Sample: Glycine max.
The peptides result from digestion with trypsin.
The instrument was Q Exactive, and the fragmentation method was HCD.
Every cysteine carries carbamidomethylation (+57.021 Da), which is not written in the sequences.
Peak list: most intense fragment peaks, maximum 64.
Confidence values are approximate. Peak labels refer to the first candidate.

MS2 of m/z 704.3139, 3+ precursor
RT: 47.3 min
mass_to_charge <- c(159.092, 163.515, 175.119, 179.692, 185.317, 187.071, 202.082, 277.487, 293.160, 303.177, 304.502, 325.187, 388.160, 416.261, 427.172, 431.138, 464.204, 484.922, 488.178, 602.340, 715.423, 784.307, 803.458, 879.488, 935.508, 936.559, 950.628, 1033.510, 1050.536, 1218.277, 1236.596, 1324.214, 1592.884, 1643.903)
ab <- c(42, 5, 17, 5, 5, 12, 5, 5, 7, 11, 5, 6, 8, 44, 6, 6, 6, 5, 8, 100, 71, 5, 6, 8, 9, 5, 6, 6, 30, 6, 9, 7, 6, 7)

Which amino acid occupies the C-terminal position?
R (arginine).

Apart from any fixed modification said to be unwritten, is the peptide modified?
No, nothing to report.

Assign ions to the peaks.
602.340 y4, 715.423 y5, 416.261 y3, 159.092 imm(W), 1050.536 y8, 175.119 y1, 187.071 int(GE), 303.177 y2, 935.508 y7, 1236.596 y10, 488.178 int(WGED), 388.160 b3, 293.160 y4-NH3(2+), 427.172 b4-H2O, 1033.510 y8-NH3, 202.082 b2

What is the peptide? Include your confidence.
NSWGEDWGEDGYIWIQR
Confidence: 0.99
Alternative assignments: n/a

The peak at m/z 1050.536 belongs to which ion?
The m/z 1050.536 peak is y8, meaning the last 8 residues (DGYIWIQR), charge 1+.

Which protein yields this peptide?
Maturing seed protein (P34, O64458), residues 321 to 337.